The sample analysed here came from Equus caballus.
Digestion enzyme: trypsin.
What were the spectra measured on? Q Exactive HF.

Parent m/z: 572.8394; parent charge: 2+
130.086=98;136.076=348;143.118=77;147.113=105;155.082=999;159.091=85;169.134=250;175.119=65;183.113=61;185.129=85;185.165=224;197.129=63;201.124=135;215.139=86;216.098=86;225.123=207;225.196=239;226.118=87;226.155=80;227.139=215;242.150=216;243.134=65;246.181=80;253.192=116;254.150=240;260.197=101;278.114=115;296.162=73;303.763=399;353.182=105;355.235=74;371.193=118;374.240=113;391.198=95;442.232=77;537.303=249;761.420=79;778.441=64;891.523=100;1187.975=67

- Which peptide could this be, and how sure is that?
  {"GPVLQLYNLK": 0.99}

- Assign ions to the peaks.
  130.086 y(1)-17 | 136.076 immonium Y | 147.113 y(1) | 155.082 b(2) | 169.134 int(PV-28) | 197.129 int(PV) | 226.155 a(3) | 242.150 int(LQ) | 254.150 b(3) | 260.197 y(2) | 278.114 int(YN) | 355.235 int(LQL) | 374.240 y(3) | 391.198 int(LYN) | 537.303 y(4) | 761.420 y(6)-17 | 778.441 y(6) | 891.523 y(7)

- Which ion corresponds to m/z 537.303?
  The peak at m/z 537.303 is y(4): the last 4 residues (YNLK), charge 1+.